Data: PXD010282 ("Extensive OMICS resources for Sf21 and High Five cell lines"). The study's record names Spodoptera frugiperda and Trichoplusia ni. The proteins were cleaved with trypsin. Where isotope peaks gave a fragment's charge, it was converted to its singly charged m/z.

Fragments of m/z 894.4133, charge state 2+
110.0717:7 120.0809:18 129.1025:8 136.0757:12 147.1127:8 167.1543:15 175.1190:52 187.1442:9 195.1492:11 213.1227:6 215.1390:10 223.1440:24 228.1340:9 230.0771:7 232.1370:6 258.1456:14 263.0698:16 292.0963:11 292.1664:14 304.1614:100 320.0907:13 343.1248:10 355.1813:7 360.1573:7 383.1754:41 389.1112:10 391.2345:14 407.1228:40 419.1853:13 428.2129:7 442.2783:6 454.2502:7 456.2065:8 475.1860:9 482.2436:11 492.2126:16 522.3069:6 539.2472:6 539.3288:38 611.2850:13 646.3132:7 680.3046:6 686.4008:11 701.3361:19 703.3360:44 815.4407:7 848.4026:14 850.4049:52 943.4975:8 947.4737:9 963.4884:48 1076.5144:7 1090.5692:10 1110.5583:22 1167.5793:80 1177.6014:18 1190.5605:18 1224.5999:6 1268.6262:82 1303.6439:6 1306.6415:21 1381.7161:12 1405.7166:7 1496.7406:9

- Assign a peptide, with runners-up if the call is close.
  SGM(ox)DLTGFLFGNIDER
Confidence: high, 99%

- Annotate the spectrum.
  120.0809  Imm-F
175.1190  y1
187.1442  internal LT-28
215.1390  internal LT
228.1340  internal NI
263.0698  internal M(ox)D
292.0963  b3
304.1614  y2
320.0907  internal GM(ox)D
343.1248  b4-64
389.1112  b4-18
407.1228  b4
419.1853  y3
456.2065  b5-64
482.2436  y8^2
646.3132  y5
703.3360  y6
850.4049  y7
963.4884  y8
1110.5583  y9
1167.5793  y10
1268.6262  y11
1381.7161  y12
1496.7406  y13

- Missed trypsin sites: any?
  No.

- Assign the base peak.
  Identity of m/z 304.1614: y2 - the last 2 residues (ER), charge 1+.

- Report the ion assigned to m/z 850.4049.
  At m/z 850.4049: y7, corresponding to the last 7 residues (FGNIDER), charge 1+.